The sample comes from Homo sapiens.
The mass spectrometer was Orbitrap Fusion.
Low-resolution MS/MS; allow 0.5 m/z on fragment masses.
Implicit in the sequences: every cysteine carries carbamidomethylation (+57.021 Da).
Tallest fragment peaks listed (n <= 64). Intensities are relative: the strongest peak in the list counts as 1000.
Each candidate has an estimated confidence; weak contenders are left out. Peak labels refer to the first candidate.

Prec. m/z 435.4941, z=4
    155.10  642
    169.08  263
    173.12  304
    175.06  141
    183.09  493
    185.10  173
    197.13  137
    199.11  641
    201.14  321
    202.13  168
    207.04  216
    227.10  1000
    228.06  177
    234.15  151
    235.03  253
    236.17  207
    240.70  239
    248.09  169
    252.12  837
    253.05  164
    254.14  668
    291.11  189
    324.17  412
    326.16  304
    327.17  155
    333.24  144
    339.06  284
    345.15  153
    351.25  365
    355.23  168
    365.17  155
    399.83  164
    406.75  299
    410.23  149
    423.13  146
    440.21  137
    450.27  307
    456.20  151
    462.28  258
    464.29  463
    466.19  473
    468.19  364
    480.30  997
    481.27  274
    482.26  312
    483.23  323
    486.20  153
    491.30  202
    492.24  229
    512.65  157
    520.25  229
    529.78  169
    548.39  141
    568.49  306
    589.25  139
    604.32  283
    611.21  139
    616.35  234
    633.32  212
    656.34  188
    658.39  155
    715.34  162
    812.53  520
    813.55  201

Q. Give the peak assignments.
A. 155.10 y1 | 254.14 y2 | 480.30 y4 | 240.70 y4^2 | 616.35 y5 | 715.34 y6 | 812.53 y7 | 406.75 y7^2 | 568.49 y10^2 | 252.12 b2 | 339.06 b3 | 468.19 b4 | 604.32 b5 | 351.25 b6^2 | 399.83 b7^2 | 464.29 b8^2 | 234.15 b2-H2O | 440.21 a4 | 481.27 y4+i | 813.55 y7+i

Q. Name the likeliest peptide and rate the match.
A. HNSEK[Label:13C(6)15N(2)]PPEPVK[Label:13C(6)15N(2)]PEVK[Label:13C(6)15N(2)]
How sure: 99%

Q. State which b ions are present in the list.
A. b2, b3, b4, b5, b6, b7 and b8.

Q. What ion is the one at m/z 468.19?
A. The peak at m/z 468.19 belongs to b4, i.e. the first 4 residues (HNSE), charge 1+.